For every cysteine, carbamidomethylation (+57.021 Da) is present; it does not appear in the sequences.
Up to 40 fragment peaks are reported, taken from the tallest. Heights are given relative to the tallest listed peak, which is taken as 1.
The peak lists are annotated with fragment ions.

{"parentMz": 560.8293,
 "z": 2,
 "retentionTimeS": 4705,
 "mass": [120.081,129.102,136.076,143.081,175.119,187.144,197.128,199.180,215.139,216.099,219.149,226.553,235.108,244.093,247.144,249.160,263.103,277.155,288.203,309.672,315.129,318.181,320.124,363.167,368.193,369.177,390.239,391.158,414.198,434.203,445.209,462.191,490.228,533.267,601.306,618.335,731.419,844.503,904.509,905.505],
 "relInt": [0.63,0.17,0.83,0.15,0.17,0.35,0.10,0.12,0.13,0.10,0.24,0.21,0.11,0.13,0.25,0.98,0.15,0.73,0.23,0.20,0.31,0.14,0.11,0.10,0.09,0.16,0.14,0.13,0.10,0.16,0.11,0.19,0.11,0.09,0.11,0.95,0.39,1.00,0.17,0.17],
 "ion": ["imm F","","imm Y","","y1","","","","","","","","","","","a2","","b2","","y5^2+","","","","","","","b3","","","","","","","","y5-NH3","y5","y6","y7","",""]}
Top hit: YIILPQAFR
Confidence: near certain, 98%
Elemental formula: C55H85N13O12
Calculated mass: 1119.6441 Da
Precursor mass error: -0.0 ppm
Matched intensity: 57%
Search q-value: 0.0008
Protein: Amino acid ABC transporter permease (CBS1_03550, A0ABX5QR01)
Residues: 134-142
Precursor neutral mass: 1119.644 Da

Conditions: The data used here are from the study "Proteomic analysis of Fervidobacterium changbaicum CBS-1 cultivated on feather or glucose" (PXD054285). organism=Fervidobacterium changbaicum. Sample details: strain: CBS-1; genome: CP026721. Peptides were produced with trypsin as the protease. What were the spectra measured on? Orbitrap Exploris 480.